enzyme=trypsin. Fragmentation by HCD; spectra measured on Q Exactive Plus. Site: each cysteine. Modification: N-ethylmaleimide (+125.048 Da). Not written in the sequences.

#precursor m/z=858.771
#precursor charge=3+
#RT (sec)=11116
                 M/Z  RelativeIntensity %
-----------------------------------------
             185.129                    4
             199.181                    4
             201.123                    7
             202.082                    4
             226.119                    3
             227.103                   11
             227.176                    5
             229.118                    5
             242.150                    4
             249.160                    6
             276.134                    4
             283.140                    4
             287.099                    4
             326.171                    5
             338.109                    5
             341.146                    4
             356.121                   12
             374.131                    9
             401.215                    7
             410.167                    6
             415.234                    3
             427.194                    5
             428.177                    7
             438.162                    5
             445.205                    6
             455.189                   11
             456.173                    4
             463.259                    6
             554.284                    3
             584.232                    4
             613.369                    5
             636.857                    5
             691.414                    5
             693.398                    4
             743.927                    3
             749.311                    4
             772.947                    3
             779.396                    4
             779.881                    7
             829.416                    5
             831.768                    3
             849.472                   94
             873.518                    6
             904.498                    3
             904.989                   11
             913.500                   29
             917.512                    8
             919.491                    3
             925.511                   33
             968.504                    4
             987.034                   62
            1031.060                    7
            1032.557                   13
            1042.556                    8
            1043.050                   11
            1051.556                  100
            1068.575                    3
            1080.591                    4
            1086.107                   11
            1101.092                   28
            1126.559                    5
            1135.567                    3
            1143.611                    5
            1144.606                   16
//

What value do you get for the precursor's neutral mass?
2573.291 Da, found by subtracting 1.00728 from the m/z and multiplying the difference by 3.

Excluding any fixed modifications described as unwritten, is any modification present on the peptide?
Modifications to report: none.

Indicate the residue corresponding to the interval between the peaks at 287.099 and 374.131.
The spacing of 87.032 matches serine (S), whose residue mass is 87.032.

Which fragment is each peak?
401.215 = y(3), 613.369 = y(5), 873.518 = y(7), 636.857 = y(10)++, 693.398 = y(11)++, 743.927 = y(12)++, 849.472 = y(14)++, 913.500 = y(15)++, 987.034 = y(16)++, 1051.556 = y(17)++, 1101.092 = y(18)++, 1144.606 = y(19)++, 287.099 = b(3), 374.131 = b(4), 749.311 = b(7), 904.498 = y(15)-H2O++, 904.989 = y(15)-NH3++, 1042.556 = y(17)-H2O++, 1043.050 = y(17)-NH3++, 356.121 = b(4)-H2O, 455.189 = b(5)-H2O, 456.173 = b(5)-NH3, 584.232 = b(6)-H2O, 199.181 = internal IL-CO, 201.123 = internal VE-CO, 202.082 = internal NS, 226.119 = internal QP, 227.103 = internal PE, 227.176 = internal IL, 229.118 = internal VE, 242.150 = internal IQ, 276.134 = internal FQ, 326.171 = internal VPE

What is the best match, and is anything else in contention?
GDNSVEFQPNTIQRDFILVPER
ID confidence: very high

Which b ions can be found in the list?
b3, b4 and b7.

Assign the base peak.
m/z 1051.556 is y(17)++: the last 17 residues (EFQPNTIQRDFILVPER), charge 2+.

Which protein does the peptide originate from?
Tripeptidyl-peptidase 2 (TppII, Q9V6K1), residues 759 to 780.